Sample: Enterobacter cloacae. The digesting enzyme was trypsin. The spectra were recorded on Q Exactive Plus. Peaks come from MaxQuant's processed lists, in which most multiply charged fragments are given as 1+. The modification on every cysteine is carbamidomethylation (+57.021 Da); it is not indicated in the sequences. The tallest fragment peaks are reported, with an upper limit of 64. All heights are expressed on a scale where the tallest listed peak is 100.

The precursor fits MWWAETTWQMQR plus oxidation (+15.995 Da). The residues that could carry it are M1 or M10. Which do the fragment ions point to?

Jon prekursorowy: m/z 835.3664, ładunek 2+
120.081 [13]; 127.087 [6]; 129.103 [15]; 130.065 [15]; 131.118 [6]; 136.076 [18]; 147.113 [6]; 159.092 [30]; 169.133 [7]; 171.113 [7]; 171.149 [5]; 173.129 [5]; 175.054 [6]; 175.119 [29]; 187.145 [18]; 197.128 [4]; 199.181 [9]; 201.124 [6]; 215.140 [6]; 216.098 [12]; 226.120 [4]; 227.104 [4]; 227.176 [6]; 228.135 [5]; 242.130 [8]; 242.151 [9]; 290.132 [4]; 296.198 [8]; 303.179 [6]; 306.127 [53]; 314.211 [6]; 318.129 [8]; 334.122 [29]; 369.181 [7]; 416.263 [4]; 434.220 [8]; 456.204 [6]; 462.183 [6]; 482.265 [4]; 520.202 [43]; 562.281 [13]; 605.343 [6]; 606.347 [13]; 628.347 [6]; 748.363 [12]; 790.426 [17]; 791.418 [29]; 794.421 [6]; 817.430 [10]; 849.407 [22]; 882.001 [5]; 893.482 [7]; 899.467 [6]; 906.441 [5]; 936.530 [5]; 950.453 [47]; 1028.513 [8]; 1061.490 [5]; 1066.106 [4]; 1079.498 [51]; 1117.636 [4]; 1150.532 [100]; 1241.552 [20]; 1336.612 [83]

The residue carrying it is M1: M(+15.99)WWAETTWQMQR. Looking at y8 at 1079.498, y9 at 1150.532 and y10 at 1336.612, the match is with M1, not with M10.

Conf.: firm, 98%
Annotation:
W immonium	159.092
y1	175.119
y2	303.179
a2	306.127
b2	334.122
y3	434.220
b3-CH4SO	456.204
b3	520.202
y4	562.281
y5	748.363
y6	849.407
y7	950.453
y8-H2O	1061.490
y8	1079.498
y9	1150.532
y10	1336.612